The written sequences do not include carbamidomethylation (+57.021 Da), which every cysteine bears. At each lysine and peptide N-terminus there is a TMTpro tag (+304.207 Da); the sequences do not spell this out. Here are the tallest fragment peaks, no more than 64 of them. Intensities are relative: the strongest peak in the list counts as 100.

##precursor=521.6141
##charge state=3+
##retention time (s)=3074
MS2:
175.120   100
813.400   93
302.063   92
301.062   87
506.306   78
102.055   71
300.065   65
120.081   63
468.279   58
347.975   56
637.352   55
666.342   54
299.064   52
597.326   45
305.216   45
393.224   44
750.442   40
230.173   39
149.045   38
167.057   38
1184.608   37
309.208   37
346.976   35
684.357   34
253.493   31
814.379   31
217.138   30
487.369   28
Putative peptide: YESELMIFAR
Conf.: very strong
PTMs: only the fixed ones | Molecular formula: C65[13C]7H112N14[15N]2O20S | Monoisotopic mass: 1561.8135 Da | Error: +4.5 ppm | Intensity explained: 53% | Bonds covered: 8 of 9 | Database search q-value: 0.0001 | Taxon: Mus musculus | Residues whose order the peaks leave open: F8-A9
Annotated peaks:
  102.055 immonium E
  120.081 immonium F
  175.120 y1
  305.216 tag ion
  393.224 y3
  468.279 b1
  506.306 y4
  597.326 b2
  637.352 y5
  666.342 b3-H2O
  684.357 b3
  750.442 y6
  813.400 b4

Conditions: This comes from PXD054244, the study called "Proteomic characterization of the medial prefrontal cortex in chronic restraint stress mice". The biological source of the sample is Mus musculus. Sample conditions: material: medial prefrontal cortex. Proteolysis was carried out with trypsin. These spectra were measured on Orbitrap Fusion Lumos.